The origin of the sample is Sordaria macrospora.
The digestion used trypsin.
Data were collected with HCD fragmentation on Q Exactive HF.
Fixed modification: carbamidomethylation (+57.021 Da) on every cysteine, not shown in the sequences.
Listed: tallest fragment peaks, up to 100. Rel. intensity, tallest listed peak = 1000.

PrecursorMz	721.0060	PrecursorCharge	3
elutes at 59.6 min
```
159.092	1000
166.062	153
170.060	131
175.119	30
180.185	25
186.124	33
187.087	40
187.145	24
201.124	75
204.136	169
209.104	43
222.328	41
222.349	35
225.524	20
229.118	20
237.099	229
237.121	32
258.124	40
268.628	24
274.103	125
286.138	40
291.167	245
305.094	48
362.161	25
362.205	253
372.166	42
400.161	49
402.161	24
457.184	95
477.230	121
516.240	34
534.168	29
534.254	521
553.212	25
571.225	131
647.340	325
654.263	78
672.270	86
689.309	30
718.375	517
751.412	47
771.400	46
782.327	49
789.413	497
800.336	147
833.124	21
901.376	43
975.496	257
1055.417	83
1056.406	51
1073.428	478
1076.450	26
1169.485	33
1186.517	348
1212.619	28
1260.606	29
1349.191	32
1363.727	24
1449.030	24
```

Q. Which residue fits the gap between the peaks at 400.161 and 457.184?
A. The difference is 57.023, which corresponds to glycine (G), residue mass 57.021.

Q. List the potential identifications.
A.
- [Formyl]-HAYGNTQTGDLWAALGDASGK (strong, 85%)

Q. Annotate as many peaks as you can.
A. 159.09 W immonium | 166.06 b1 | 186.12 y2-18 | 201.12 internal DL-28 | 204.14 y2 | 209.10 a2 | 229.12 internal DL | 237.10 b2 | 258.12 internal WA | 274.10 internal TGD | 286.14 internal GDL | 291.17 y3 | 362.21 y4 | 372.17 a3 | 400.16 b3 | 402.16 internal QTGD | 457.18 b4 | 477.23 y5 | 516.24 y6-18 | 534.25 y6 | 553.21 b5-18 | 571.23 b5 | 647.34 y7 | 654.26 b6-18 | 672.27 b6 | 718.38 y8 | 771.40 y9-18 | 782.33 b7-18 | 789.41 y9 | 800.34 b7 | 901.38 b8 | 975.50 y10 | 1055.42 b10-18 | 1056.41 b10-17 | 1073.43 b10 | 1169.49 b11-17 | 1186.52 b11 | 1260.61 y13

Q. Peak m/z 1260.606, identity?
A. m/z 1260.606 is assigned as y13, that is, the last 13 residues (GDLWAALGDASGK), charge 1+.

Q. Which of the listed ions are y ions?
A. y2, y3, y4, y5, y6, y7, y8, y9, y10 and y13.

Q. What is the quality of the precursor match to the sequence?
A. Calculation gives m/z 721.0030, hence an error of +4.1 ppm.